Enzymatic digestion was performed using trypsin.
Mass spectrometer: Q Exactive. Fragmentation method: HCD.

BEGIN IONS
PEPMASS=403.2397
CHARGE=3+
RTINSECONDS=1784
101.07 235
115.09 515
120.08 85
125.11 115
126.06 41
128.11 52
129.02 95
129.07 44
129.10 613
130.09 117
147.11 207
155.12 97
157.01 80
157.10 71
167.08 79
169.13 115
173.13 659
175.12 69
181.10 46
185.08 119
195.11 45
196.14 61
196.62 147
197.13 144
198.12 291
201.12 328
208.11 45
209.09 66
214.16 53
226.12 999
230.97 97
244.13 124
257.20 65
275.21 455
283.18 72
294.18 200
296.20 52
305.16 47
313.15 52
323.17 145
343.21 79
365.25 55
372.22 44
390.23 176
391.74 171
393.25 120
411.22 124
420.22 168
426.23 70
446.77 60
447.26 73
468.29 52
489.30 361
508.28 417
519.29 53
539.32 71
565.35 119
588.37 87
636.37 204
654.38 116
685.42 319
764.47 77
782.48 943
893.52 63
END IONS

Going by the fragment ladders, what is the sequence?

The 3+ precursor at m/z 403.2397 corresponds to a neutral mass of 1206.697 Da.

From the C-terminus, the y series, with water plus one proton (19.018) as its origin:
y1 147.11: +128.09 = K
y2 275.21: +128.10 = K
y3 390.23: +115.02 = D
y4 489.30: +99.07 = V
y5 588.37: +99.07 = V
y6 685.42: +97.05 = P
y7 782.48: +97.06 = P
From the final y ion to the full peptide (MH+): 425.22 = an unassigned stretch

b-ion ladder, read starting at the N-terminus, from a single proton (1.007):
b2 201.12: +200.11 = a gap consistent with L/I + S, or T + V
b4 426.23: +225.11 = a gap consistent with P + Q

That gives [200.11 Da][225.11 Da]PPVVDKK; these steps do not settle the rest.

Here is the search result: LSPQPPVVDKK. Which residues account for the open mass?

- LS: calculated 200.116, observed 200.11
- PQ: calculated 225.111, observed 225.11
The peptide's calculated mass is 1206.697 Da.

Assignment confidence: 0.99
Explained peaks: 782.48 y7, 173.13 a2, 129.10 y1-H2O, 275.21 y2, 508.28 int. PPVVD, 489.30 y4, 201.12 b2, 685.42 y6, 101.07 Imm-Q, 147.11 y1, 636.37 int. PPVVDK, 294.18 int. PPV, 390.23 y3, 391.74 y7^2, 420.22 int. PQPP, 323.17 int. PQP, 411.22 int. PVVD, 393.25 int. PPVV, 130.09 y1-NH3, 588.37 y5, 343.21 y6^2, 764.47 y7-H2O, 447.26 y8-NH3^2, 539.32 int. PVVDK, 426.23 b4, 257.20 y2-H2O, 893.52 y8-NH3, 446.77 y8-H2O^2, 519.29 int. PQPPV, 296.20 int. PVV, 313.15 int. SPQ, 372.22 y3-H2O